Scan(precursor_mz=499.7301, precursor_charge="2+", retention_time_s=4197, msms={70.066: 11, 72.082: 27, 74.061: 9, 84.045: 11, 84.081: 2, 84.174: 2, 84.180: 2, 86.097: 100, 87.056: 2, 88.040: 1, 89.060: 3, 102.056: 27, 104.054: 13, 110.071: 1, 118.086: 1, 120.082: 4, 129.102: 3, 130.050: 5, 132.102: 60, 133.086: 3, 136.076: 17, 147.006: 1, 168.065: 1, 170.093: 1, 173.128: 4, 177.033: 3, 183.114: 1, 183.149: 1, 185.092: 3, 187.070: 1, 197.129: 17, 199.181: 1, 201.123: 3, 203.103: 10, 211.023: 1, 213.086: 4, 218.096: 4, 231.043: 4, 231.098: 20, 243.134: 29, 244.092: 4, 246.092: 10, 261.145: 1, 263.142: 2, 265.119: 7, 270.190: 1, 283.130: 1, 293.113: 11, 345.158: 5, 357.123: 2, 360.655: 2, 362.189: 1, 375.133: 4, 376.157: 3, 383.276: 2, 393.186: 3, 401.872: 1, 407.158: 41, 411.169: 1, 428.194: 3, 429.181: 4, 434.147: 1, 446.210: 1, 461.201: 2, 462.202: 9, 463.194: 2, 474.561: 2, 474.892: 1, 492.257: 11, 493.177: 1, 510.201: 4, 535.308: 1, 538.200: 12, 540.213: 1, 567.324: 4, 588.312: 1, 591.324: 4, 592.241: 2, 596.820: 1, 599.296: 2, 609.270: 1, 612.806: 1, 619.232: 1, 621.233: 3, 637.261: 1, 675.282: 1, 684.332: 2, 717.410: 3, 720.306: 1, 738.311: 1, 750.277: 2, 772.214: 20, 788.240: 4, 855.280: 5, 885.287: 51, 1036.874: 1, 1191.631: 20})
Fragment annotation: y1 +I = 132.102; y2 +E = 261.145; y3 +T = 362.189; b2 +YE = 293.113; b3 +N = 407.158; b4 +M = 538.200; b5 +V = 637.261; b6 +T = 738.311; y2-H2O = 243.134; b6-H2O = 720.306; a2 = 265.119; a4 = 510.201; a5 = 609.270; internal VT-CO = 173.128; internal VT-H2O = 183.114; internal VT = 201.123; internal TE-CO = 203.103; internal TE-H2O = 213.086; internal NM-CO = 218.096; internal TE = 231.098; internal EN = 244.092; internal NM = 246.092; internal NMV = 345.158; internal ENM-H2O = 357.123; internal ENM = 375.133; internal NMVT = 446.210; imm V = 72.082; imm T = 74.061; imm E-H2O = 84.045; imm L/I = 86.097; imm N = 87.056; imm E = 102.056; imm M = 104.054; imm Y = 136.076
Ranked matches:
- YENMVTEI | confident
Modified residues: none
Precursor mass error: +3.0 ppm
Intensity explained: 64%
Bond coverage: 6 of 7
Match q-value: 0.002
Neutral mass: 997.446 Da
Order not fixed by the main ion series: Y1-E2

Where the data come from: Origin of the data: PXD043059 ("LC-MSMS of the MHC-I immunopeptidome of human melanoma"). This sample is of Homo sapiens origin. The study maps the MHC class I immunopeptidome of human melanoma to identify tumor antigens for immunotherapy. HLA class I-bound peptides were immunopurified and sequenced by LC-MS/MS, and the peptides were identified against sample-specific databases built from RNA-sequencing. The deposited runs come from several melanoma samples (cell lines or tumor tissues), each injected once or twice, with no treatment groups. Sample conditions: extract: MHC class I immunoprecipitated peptides. Protease: none. Measured on orbitrap.